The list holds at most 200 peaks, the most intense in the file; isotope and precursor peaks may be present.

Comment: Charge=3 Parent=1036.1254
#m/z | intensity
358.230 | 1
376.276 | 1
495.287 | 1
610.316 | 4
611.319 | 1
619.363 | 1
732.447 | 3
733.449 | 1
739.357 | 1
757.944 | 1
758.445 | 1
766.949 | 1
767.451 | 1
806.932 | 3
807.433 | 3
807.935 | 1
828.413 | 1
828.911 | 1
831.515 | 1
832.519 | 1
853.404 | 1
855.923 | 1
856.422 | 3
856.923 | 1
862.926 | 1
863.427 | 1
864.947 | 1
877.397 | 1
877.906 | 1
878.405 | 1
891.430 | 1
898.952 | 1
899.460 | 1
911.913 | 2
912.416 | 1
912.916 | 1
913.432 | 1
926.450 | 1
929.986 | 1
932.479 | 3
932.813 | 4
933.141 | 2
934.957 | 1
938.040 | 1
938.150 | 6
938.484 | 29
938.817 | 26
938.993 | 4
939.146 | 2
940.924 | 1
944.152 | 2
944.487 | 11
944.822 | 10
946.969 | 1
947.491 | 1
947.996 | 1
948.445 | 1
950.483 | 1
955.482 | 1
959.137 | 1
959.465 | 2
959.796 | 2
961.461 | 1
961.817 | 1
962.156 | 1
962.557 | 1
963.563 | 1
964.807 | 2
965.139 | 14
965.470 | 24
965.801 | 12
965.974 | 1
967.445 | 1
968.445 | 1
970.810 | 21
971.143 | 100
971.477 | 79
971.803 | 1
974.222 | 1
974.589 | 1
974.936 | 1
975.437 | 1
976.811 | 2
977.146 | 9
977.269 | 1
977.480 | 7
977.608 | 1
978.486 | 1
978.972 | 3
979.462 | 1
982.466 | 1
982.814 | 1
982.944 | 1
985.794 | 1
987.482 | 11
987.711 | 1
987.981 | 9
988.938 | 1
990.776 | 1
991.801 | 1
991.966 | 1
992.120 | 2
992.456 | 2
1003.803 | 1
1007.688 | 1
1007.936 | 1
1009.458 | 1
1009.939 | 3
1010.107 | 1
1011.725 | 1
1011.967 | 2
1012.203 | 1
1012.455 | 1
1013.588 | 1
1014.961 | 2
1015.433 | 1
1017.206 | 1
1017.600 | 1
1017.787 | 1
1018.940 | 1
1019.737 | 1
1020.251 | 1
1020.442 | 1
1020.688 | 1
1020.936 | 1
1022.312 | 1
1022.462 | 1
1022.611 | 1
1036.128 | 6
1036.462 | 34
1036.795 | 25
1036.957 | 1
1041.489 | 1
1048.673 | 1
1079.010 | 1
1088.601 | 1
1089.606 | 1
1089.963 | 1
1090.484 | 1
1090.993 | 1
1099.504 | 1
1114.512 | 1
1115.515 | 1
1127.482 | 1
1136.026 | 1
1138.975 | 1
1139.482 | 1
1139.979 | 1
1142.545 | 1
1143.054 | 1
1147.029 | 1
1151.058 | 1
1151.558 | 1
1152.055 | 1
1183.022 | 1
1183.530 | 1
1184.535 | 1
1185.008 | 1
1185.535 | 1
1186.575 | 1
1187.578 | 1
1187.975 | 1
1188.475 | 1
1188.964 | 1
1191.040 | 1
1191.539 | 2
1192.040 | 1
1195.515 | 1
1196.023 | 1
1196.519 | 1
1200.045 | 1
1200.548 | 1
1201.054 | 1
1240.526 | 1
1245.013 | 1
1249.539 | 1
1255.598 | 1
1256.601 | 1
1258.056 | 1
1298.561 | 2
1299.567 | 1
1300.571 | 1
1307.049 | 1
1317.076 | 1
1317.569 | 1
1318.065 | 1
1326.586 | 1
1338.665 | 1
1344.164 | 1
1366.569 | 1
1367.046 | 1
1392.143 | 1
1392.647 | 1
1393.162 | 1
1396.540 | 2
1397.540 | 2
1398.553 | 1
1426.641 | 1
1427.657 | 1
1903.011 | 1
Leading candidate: [TMT6plex]-QHDENNFS[Phospho]DK[TMT6plex]S[Phospho]GS[Phospho]MVLNEK[TMT6plex], 0.85
PTMs: a TMT 6/10/11-plex tag on the N-terminus, phosphorylation on S8, a TMT 6/10/11-plex tag on K10, phosphorylation on S11, phosphorylation on S13 and a TMT 6/10/11-plex tag on K19
Calculated mass: 3105.3525 Da
Precursor mass error: +0.6 ppm
Bond coverage: 16 of 18
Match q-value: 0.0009
From protein: Plasmodium RESA N-terminal domain-containing protein (PF3D7_0402100, Q8I205)
Position in protein: 114-132
Species: Plasmodium falciparum
Measured neutral mass: 3105.354 Da
Assigned peaks:
1036.13: precursor^3+
610.32: b3
806.93: y10-H3PO4^2+
807.43: y10-H3PO4^2+ iso1
732.45: y4
1396.54: b9
1298.56: b9-H3PO4
1397.54: b9 iso1
911.91: b11-H3PO4^2+
912.42: b11-H3PO4^2+ iso1
619.36: y3
1114.51: b7
1299.57: b9-H3PO4 iso1
962.56: y6
877.91: b10^2+ iso1
1139.48: b15-H3PO4^2+ iso1
376.28: y1
855.92: y10^2+
1196.02: b16-H3PO4^2+ iso1
611.32: b3 iso1
733.45: y4 iso1
1138.98: b15-H3PO4^2+
1184.54: b8-H3PO4 iso1
1200.55: y16-H3PO4^2+ iso1
1186.58: y8
831.52: y5
1183.53: b8-H3PO4
1088.60: y8-H3PO4
807.94: y10-H3PO4^2+ iso2
1201.05: y16-H3PO4^2+ iso2
1188.48: b15^2+ iso1
1115.52: b7 iso1
967.45: b6
1187.58: y8 iso1
1196.52: b16-H3PO4^2+ iso2
963.56: y6 iso1
878.41: b10^2+ iso2
1240.53: y16-NH3^2+
832.52: y5 iso1
1300.57: b9-H3PO4 iso2
877.40: b10^2+
739.36: b4
828.91: b10-H3PO4^2+ iso1
1255.60: y9-H3PO4
853.40: b5
828.41: b10-H3PO4^2+
1089.61: y8-H3PO4 iso1
968.45: b6 iso1
1256.60: y9-H3PO4 iso1
913.43: y11^2+
1200.05: y16-H3PO4^2+
1195.52: b16-H3PO4^2+
1366.57: y18-NH3^2+
1398.55: b9 iso2
495.29: b2
358.23: b1
1185.54: b8-H3PO4 iso2
1139.98: b15-H3PO4^2+ iso2
1127.48: y14^2+
912.92: b11-H3PO4^2+ iso2
1187.98: b15^2+

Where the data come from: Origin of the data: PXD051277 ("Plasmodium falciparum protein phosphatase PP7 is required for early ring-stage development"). This one is from Plasmodium falciparum 3D7. Sample conditions: strain: 3D7 DiCre PP7-HA:loxP; material: schizonts (saponin-lysed parasite pellet); medium: RPMI 1640 with Albumax II in human erythrocytes; extract: SMOAC phosphopeptide enrichment, basic reversed-phase fractionation; tmt channels: vehicle (DMSO) vs rapamycin-induced PP7 disruption, 5 each; fraction: fraction 4. Protein cleavage by trypsin. Measured on Orbitrap Eclipse (CID).